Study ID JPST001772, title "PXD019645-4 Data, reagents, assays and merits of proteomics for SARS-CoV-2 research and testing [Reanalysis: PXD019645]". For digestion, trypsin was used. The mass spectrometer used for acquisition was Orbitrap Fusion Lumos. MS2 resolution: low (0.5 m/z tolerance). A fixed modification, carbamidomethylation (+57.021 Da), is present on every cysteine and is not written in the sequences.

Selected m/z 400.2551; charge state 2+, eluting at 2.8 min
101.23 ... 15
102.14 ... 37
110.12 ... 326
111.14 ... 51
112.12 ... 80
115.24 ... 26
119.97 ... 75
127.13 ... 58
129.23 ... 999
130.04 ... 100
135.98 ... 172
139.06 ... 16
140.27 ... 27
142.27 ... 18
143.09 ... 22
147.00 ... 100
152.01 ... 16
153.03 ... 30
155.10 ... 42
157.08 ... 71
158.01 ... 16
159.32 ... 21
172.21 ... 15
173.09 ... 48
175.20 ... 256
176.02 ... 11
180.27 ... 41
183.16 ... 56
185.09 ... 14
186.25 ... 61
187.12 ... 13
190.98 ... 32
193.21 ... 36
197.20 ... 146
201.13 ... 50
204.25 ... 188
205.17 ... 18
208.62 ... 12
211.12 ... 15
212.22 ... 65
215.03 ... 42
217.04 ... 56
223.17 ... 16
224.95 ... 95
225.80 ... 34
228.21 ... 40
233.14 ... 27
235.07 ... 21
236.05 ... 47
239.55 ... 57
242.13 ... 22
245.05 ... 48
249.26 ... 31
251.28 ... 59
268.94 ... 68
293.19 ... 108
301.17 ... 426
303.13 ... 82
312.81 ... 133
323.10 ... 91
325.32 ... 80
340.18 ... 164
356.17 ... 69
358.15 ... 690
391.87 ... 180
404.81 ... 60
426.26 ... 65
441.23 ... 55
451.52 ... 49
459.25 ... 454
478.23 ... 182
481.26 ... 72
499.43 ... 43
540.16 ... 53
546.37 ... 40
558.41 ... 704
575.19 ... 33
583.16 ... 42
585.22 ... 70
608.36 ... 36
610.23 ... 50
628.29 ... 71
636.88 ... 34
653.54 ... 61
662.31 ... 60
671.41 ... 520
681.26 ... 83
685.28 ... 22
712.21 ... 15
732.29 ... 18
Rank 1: KLVTGPGK
Confidence: 99%
Molecular formula: C36H66N10O10
Mass error: -0.9 ppm
Bonds covered: 7 of 7
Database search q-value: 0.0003
Precursor neutral mass: 798.496 Da
Residues the ladder does not order: none
Fragment annotation: 129.23 = y1-H2O | 147.00 = y1 | 204.25 = y2 | 242.13 = b2 | 301.17 = y3 | 323.10 = b3-H2O | 358.15 = y4 | 441.23 = y5-H2O | 459.25 = y5 | 481.26 = b5-H2O | 499.43 = b5 | 558.41 = y6 | 671.41 = y7